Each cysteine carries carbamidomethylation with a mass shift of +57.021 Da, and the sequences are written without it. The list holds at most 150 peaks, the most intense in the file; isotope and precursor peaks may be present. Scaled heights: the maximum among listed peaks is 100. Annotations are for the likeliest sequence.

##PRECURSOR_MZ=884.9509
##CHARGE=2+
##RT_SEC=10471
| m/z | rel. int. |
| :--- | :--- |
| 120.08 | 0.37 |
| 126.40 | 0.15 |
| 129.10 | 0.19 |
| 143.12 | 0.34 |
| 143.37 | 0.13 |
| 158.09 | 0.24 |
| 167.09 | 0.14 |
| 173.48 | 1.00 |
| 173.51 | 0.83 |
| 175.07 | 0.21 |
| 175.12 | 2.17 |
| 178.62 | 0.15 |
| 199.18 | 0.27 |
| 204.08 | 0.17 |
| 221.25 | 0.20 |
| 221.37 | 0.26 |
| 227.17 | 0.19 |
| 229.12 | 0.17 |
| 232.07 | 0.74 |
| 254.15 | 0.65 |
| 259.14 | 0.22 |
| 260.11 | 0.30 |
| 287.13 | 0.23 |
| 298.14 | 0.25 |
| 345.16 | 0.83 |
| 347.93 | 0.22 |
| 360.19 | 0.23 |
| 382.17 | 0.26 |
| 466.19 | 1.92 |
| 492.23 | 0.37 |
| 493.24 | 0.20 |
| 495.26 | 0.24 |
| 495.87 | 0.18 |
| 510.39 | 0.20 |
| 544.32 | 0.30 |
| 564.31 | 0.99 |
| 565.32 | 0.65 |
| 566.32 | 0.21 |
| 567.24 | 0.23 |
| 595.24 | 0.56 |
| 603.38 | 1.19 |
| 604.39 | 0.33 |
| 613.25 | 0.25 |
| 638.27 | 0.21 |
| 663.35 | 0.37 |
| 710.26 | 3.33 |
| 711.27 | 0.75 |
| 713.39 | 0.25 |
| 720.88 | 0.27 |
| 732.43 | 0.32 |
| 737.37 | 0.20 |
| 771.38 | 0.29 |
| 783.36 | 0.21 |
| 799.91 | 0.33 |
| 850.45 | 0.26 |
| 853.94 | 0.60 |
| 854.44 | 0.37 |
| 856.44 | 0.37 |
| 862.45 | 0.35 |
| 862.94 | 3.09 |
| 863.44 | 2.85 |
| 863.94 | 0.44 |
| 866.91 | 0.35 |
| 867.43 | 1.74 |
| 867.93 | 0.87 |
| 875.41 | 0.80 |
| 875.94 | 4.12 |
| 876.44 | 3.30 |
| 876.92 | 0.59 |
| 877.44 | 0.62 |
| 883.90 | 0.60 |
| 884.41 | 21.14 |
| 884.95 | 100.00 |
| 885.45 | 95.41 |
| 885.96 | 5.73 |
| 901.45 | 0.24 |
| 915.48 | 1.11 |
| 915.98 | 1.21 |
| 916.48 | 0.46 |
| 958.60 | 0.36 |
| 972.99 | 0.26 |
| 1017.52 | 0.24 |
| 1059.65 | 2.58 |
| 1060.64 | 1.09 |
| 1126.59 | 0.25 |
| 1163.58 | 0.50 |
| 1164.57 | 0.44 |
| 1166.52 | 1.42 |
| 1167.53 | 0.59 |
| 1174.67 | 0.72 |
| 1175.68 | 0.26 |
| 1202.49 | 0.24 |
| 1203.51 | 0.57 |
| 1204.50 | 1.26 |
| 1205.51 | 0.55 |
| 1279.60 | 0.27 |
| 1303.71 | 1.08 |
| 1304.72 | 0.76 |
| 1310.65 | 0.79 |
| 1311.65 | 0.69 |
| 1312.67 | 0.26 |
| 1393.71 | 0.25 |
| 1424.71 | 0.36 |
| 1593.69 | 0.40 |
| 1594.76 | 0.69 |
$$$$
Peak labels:
y1 +R: 175.12
y5: 603.38
y6 +E: 732.43
y8 +LI: 958.60
y9 +T: 1059.65
y10 +D: 1174.67
y11 +E: 1303.71
y12 2+ +D(+21.98): 720.88
y13 2+ +T: 771.38
y14 2+ +G: 799.91
y15 2+ +L: 856.44
b5: 466.19
b6 +E: 595.24
b7 +D: 710.26
b11: 1166.52
b12 +I: 1279.60
b15 +LTT: 1594.76
y1-NH3: 158.09
y2-NH3: 259.14
y3-NH3: 360.19
a2: 143.12
a6: 567.24
parent-H2O 2+: 875.94
parent 2+: 884.95
internal-LI: 227.17
y5 isotope: 604.39
b7 isotope: 711.27
parent-H2O 2+ isotope: 876.44
parent 2+ isotope: 885.45
parent 2+ 2nd isotope: 885.96
y9 isotope: 1060.64
b11 isotope: 1167.53
y10 isotope: 1175.68
y11 isotope: 1304.72
Rank 1: GLGTDEDTLIEILTTR plus a sodium ion in place of a proton (+21.982 Da), site not determined [very likely]
Protein match: Annexin A1 (Anxa1, P10107)
Protein's organism: Mus musculus

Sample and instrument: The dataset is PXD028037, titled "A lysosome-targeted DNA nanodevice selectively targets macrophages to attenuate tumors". The sample material stems from Mus musculus. The study asks why tumor-associated macrophages cross-present antigens poorly, linking this to hyperactive lysosomal cysteine protease activity, and tests a lysosome-targeted DNA nanodevice (E64-DNA) that inhibits these proteases in mouse tumor models. Proteomics compared whole-cell lysates of M1 and M2 bone marrow-derived macrophages and sorted M1-like and M2-like tumor-associated macrophages. Digest: trypsin. The spectra come from Orbitrap Fusion Lumos, and fragmentation was by HCD.